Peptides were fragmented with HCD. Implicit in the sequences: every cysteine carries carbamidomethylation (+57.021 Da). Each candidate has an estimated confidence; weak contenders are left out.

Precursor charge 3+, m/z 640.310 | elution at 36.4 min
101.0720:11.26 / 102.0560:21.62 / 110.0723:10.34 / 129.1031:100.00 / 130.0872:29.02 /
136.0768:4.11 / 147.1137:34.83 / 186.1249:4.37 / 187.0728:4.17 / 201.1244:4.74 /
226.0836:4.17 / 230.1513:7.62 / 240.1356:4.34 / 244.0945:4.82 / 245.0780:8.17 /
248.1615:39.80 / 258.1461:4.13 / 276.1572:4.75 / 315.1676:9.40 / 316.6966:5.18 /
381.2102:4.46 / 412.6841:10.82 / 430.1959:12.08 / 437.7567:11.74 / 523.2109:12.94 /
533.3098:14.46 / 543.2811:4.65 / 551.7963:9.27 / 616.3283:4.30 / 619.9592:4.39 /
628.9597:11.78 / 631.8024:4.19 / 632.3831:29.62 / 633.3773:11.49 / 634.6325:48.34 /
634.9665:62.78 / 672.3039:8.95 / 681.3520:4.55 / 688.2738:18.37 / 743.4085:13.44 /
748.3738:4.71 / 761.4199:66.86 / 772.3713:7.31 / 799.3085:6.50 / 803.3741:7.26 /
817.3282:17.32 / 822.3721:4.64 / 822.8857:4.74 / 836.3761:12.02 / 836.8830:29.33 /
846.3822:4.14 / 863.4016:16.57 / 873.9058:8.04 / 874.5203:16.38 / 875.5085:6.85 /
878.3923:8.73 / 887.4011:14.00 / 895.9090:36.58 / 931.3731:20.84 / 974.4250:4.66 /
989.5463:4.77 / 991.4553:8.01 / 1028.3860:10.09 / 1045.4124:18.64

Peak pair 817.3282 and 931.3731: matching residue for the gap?
They sit 114.0449 apart, and that matches asparagine (N) (residue mass 114.0429).

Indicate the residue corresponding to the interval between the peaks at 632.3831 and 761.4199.
Delta = 129.0368; match: glutamate (E) (residue mass 129.0426).

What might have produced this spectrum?
KGEDEEENNLEVRETK
Match confidence: near certain, 99%
Not ruled out: nothing close

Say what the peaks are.
102.0560 is imm(E) | 129.1031 is y1-H2O | 130.0872 is y1-NH3 | 147.1137 is y1 | 186.1249 is b2 | 187.0728 is int GE | 226.0836 is int EN-H2O | 230.1513 is y2-H2O | 244.0945 is int EN | 245.0780 is int ED | 248.1615 is y2 | 315.1676 is b3 | 316.6966 is y5²⁺ | 381.2102 is y6²⁺ | 430.1959 is b4 | 437.7567 is y7²⁺ | 523.2109 is b9²⁺ | 533.3098 is y4 | 543.2811 is y9-NH3²⁺ | 551.7963 is y9²⁺ | 616.3283 is y10²⁺ | 632.3831 is y5 | 634.6325 is prec-NH3³⁺ | 634.9665 is prec-NH3³⁺+i | 688.2738 is b6 | 743.4085 is y6-H2O | 761.4199 is y6 | 799.3085 is b7-H2O | 817.3282 is b7 | 836.3761 is b14²⁺ | 878.3923 is b15-NH3²⁺ | 887.4011 is y15-NH3²⁺ | 895.9090 is y15²⁺ | 931.3731 is b8 | 1028.3860 is b9-NH3 | 1045.4124 is b9

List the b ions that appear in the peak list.
b2, b3, b4, b6, b7, b8, b9 and b14.

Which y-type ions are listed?
y1, y2, y4, y5, y6, y7, y9, y10 and y15.